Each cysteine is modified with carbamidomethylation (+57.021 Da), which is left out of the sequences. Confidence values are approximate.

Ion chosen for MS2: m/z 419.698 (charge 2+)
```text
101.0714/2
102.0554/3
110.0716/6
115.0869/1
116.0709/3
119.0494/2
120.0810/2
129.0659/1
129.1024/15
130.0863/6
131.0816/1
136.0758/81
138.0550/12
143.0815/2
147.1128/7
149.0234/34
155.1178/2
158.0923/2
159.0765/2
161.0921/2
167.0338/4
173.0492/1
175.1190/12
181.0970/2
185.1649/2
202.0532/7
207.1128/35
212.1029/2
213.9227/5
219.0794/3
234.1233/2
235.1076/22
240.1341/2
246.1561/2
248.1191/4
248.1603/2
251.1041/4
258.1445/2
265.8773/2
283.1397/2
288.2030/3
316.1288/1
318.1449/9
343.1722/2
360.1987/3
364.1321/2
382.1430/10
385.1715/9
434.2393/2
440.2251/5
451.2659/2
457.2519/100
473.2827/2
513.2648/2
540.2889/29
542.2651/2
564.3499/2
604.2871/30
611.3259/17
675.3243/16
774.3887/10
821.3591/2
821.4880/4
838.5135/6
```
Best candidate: YAM[+15.9949]PNAR, 99%
Elemental formula: C35H55N11O11S
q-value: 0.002
Observed mass: 837.381 Da
Fragment assignments: 136.0758 [imm Y] | 158.0923 [y1-NH3+] | 175.1190 [y1+] | 207.1128 [a2+] | 212.1029 [int. PN] | 219.0794 [int. AM[+15.9949]] | 235.1076 [b2+] | 246.1561 [y2+] | 283.1397 [int. PNA] | 318.1449 [b3-CH4SO+] | 343.1722 [y3-NH3+] | 360.1987 [y3+] | 364.1321 [b3-H2O+] | 382.1430 [b3+] | 440.2251 [y4-NH3+] | 457.2519 [y4+] | 540.2889 [y5-CH4SO+] | 604.2871 [y5+] | 611.3259 [y6-CH4SO+] | 675.3243 [y6+]

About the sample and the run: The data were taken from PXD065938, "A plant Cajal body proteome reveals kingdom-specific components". The sample was obtained from Nicotiana benthamiana. Sample details: material: leaf; extract: streptavidin-enriched biotinylated proteins; treatment: biotin labelling; method: Q Exactive HF, top7; pooled peak list. For digestion, trypsin was used. Note that fragments of known charge are reported as if singly charged.